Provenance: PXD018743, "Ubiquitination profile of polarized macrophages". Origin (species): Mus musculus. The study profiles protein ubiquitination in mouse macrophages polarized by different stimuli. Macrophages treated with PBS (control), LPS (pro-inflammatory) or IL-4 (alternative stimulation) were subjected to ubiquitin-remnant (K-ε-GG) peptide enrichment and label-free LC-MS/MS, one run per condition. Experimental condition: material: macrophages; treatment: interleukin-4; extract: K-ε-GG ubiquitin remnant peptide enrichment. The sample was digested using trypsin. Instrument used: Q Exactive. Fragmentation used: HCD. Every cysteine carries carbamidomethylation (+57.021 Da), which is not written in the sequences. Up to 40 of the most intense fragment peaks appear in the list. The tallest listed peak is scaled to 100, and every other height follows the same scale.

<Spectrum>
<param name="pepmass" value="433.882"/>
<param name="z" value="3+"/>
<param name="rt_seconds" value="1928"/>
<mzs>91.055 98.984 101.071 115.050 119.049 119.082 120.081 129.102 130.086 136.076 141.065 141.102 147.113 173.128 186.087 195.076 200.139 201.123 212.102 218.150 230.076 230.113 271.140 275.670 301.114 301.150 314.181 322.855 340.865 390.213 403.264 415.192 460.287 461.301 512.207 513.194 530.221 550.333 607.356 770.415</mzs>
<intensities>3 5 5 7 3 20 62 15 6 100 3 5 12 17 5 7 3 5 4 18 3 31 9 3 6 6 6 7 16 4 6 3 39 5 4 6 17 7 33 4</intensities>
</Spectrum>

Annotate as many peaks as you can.
y1+ +K (147.113), y2+ +A (218.150), y3+ +K[GG] (460.287), y4+ +F (607.356), y5+ +Y (770.415), b2+ +TQ (230.113), b3+ +A (301.150), b4+ +N (415.192), b5+ +D (530.221), y1-H2O+ (129.102), y1-NH3+ (130.086), y2-H2O+ (200.139), y2-NH3+ (201.123), b2-H2O+ (212.102), b5-H2O+ (512.207), b5-NH3+ (513.194), internal-AN (186.087), internal-ND (230.076), internal-AND (301.114), internal-K[GG]A (314.181), internal-FK[GG] (390.213), Imm-Q (101.071), Imm-F (120.081), Imm-Y (136.076)

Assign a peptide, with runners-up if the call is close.
1) TQANDYFK[GG]AK - near certain

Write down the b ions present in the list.
b2, b3, b4 and b5.